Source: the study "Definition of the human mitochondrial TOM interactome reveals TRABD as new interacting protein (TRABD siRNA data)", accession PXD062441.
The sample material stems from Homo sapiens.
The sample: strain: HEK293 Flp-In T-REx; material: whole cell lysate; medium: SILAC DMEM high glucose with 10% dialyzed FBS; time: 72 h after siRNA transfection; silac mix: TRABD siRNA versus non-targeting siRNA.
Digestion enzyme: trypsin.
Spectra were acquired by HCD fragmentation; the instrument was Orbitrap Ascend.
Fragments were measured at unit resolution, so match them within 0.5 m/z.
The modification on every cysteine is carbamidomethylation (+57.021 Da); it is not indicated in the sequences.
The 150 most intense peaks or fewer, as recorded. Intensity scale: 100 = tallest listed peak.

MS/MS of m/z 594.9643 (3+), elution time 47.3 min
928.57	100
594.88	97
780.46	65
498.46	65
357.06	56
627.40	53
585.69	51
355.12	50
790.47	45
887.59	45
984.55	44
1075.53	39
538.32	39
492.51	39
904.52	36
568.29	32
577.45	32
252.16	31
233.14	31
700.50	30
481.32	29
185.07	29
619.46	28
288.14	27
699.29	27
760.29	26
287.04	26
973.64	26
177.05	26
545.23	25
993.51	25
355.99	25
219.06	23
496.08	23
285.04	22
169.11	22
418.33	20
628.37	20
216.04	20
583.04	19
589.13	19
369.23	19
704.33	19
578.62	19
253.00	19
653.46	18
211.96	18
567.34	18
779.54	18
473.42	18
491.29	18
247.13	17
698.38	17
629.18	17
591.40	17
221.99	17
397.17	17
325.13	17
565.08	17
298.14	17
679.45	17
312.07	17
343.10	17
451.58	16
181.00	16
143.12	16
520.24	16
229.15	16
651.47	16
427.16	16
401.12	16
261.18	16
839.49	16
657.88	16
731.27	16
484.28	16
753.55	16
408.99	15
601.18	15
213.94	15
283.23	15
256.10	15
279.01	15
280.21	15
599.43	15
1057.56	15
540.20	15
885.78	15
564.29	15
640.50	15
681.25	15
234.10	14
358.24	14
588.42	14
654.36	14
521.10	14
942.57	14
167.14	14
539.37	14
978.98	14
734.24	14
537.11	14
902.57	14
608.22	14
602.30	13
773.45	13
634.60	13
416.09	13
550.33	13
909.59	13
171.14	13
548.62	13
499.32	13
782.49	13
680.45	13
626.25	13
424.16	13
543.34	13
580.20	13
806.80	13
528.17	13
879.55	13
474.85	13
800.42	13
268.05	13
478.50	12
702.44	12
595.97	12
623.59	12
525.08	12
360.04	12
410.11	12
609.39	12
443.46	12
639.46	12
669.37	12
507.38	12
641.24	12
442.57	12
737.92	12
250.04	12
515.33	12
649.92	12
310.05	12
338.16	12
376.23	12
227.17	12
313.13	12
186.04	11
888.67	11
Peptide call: K[+8.0142]MNVSPDVNYEELAR[+10.0083]
Probability: 0.98
Mods: a heavy SILAC label on K1 and a heavy SILAC label on R15 | Formula: C63[13C]12H121N15[15N]6O26S | Error: -1.5 ppm | Cleavages seen: 8 of 14 | From protein: 26S proteasome regulatory subunit 6A (PSMC3, P17980) | Position in protein: 372-386 | Measured neutral mass: 1781.871 Da | Order not fixed by the main ion series: K1-V4, P6-D7, L13-R15
Ions assigned: [(369.23, "y3"), (481.32, "b4"), (498.46, "y4"), (499.32, "y4 isotope"), (550.33, "b5-18"), (568.29, "b5"), (627.40, "y5"), (628.37, "y5 isotope"), (773.45, "y6-17"), (780.46, "b7"), (790.47, "y6"), (879.55, "b8"), (904.52, "y7"), (993.51, "b9")]